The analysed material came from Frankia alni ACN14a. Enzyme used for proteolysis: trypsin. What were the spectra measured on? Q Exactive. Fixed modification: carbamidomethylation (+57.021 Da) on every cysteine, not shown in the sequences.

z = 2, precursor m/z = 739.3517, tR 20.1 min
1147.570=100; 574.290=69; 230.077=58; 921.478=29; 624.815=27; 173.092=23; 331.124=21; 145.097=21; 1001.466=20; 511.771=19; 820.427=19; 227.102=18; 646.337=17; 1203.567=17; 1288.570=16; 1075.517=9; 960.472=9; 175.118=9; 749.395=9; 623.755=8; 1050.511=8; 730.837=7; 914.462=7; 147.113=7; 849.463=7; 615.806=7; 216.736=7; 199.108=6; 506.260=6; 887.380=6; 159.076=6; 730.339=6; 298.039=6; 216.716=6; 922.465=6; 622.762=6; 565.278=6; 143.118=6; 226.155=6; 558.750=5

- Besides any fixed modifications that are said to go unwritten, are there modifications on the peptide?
  None to report.

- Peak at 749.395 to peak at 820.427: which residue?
  Difference 71.032, in line with alanine (A) (residue mass 71.037).

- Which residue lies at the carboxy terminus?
  Residue: lysine (K).

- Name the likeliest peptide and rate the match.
  * NDTPETASRPFDK (99%)

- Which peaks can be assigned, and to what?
  145.097 = int TA-CO; 147.113 = y1; 159.076 = int AS; 173.092 = int TA; 199.108 = int TP; 227.102 = int PE; 230.077 = b2; 331.124 = b3; 506.260 = y4; 565.278 = y10-H2O++; 574.290 = y10++; 615.806 = y11-H2O++; 624.815 = y11++; 730.339 = p-H2O++; 730.837 = p-NH3++; 749.395 = y6; 820.427 = y7; 921.478 = y8; 1050.511 = y9; 1147.570 = y10

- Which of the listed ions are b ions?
  b2 and b3.

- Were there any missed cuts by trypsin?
  None present.

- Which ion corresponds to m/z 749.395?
  For m/z 749.395, the assignment is y6: the last 6 residues (SRPFDK), charge 1+.